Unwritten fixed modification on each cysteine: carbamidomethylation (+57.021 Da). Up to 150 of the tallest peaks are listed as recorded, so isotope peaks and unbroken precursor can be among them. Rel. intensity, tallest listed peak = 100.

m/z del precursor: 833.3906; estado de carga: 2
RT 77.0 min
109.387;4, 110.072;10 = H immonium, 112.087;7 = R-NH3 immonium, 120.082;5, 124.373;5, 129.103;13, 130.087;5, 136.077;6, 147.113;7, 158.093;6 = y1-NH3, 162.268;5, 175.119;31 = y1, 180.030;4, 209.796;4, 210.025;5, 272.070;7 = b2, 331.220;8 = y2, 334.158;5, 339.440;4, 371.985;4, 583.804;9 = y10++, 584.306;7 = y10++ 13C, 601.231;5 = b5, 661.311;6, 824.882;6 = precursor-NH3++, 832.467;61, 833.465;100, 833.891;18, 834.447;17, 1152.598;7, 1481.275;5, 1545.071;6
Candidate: (pyro)-QCLDTIHQSPGDRR - 0.90
Modified residues: cyclisation to pyroglutamate on the N-terminus
Formula: C67H108N24O24S
Monoisotopic mass: 1664.7689 Da
Error: -1.4 ppm
Matched intensity: 25%
Bonds covered: 5 of 13
Source protein: Thymidylate synthase (thyA, Q7WP13)
Protein's organism: Bordetella bronchiseptica

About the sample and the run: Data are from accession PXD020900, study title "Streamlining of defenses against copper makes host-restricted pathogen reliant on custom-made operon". The sample is from Bordetella bronchiseptica. Conditions of this sample: material: cells; medium: Stainer-Scholte medium. The sample was digested using trypsin. Measurements were performed with Q Exactive as the instrument.